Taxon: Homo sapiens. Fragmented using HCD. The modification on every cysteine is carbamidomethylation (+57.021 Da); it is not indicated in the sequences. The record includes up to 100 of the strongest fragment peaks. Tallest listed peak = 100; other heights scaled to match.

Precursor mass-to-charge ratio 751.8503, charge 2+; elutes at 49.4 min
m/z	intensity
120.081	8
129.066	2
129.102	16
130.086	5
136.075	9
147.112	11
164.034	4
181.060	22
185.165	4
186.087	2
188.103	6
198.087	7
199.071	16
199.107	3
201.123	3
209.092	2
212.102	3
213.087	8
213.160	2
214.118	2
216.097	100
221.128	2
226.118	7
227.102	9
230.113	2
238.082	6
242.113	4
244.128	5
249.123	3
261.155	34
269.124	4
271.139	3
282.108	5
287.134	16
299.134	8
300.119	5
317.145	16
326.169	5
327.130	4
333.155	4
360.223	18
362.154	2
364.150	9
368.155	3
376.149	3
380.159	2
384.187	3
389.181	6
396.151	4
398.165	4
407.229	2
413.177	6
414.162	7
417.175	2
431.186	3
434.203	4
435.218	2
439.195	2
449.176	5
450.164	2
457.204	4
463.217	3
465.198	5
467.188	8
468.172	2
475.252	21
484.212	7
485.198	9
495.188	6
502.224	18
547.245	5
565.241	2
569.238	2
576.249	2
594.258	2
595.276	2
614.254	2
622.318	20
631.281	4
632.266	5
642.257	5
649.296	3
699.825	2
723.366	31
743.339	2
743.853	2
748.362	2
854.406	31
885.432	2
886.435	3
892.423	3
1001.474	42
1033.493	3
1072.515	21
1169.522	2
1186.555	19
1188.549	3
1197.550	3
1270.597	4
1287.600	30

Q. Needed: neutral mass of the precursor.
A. Multiplying (m/z − 1.00728) by 2 gives a neutral mass of 1501.686 Da.

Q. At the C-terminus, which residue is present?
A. It is lysine (K).

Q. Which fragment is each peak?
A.
- 147.112: y1+
- 261.155: y2+
- 360.223: y3+
- 475.252: y4+
- 622.318: y5+
- 723.366: y6+
- 854.406: y7+
- 1001.474: y8+
- 1072.515: y9+
- 1186.555: y10+
- 1287.600: y11+
- 216.097: b2+
- 317.145: b3+
- 431.186: b4+
- 502.224: b5+
- 649.296: b6+
- 129.102: y1-H2O+
- 130.086: y1-NH3+
- 244.128: y2-NH3+
- 1169.522: y10-NH3+
- 699.825: y12-NH3++
- 198.087: b2-H2O+
- 199.071: b2-NH3+
- 299.134: b3-H2O+
- 300.119: b3-NH3+
- 413.177: b4-H2O+
- 414.162: b4-NH3+
- 484.212: b5-H2O+
- 485.198: b5-NH3+
- 631.281: b6-H2O+
- 632.266: b6-NH3+
- 188.103: a2+
- 743.339: p-NH3++
- 186.087: internal NA
- 212.102: internal QT-H2O
- 214.118: internal VN
- 221.128: internal TF-CO
- 230.113: internal QT
- 249.123: internal TF
- 269.124: internal TNA-H2O
- 287.134: internal TNA
- 333.155: internal NAF
- 364.150: internal TFD
- 434.203: internal TNAF
- 463.217: internal TFDV
- 495.188: internal MTFD
- 120.081: immonium F

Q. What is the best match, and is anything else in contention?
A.
1. SQTNAFMTFDVNK: 99%

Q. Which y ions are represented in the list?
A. y1, y2, y3, y4, y5, y6, y7, y8, y9, y10 and y11.

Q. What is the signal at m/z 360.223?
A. Ion: y3+. m/z: 360.223. Corresponds to the last 3 residues (VNK), charge 1+.

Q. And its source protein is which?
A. Solute carrier family 15 member 1 (SLC15A1, P46059), residues 422 to 434.